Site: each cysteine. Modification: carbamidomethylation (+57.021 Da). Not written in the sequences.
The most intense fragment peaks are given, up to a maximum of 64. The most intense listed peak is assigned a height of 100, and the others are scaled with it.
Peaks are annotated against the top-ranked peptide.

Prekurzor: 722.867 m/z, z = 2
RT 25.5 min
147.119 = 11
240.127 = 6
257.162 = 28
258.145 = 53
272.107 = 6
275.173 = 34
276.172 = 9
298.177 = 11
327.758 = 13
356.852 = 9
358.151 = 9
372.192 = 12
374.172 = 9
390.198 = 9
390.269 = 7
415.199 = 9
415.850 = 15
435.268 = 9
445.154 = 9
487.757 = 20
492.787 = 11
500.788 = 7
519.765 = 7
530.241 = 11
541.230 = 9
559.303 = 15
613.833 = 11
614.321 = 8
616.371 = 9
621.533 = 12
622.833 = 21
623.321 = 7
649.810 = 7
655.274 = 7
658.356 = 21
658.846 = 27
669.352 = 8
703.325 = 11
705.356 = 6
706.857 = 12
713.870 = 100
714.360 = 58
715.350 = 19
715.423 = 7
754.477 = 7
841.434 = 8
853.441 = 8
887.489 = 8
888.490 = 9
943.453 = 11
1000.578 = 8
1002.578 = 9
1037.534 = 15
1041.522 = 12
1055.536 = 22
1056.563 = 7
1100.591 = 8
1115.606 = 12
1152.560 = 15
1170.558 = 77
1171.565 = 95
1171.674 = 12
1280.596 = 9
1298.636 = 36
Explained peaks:
- 275.173: y2
- 390.198: y3
- 616.371: y5
- 887.489: y7
- 1000.578: y8
- 500.788: y8++
- 1115.606: y9
- 622.833: y10++
- 658.356: y11++
- 445.154: b4
- 1055.536: b9
- 1170.558: b10
- 1298.636: b11
- 649.810: b11++
- 257.162: y2-H2O
- 258.145: y2-NH3
- 372.192: y3-H2O
- 613.833: y10-H2O++
- 614.321: y10-NH3++
- 1037.534: b9-H2O
- 519.765: b9-NH3++
- 1152.560: b10-H2O
- 1280.596: b11-H2O
- 713.870: parent-H2O++
- 714.360: parent-NH3++
- 888.490: y7 13C
- 1171.565: b10 13C
Peptide call: EAEDLDRLIDQK
Probability: 99%
Modifications: none
Share of listed intensity explained: 64%
Cleavages seen: 9 of 11
Observed mass: 1443.719 Da
Order not shown by the fragments: D6-R7

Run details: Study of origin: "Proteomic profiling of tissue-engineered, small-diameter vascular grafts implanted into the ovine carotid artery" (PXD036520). This sample is of Ovis aries origin. Digestion of the proteins employed trypsin. Mass spectrometer used: timsTOF Pro.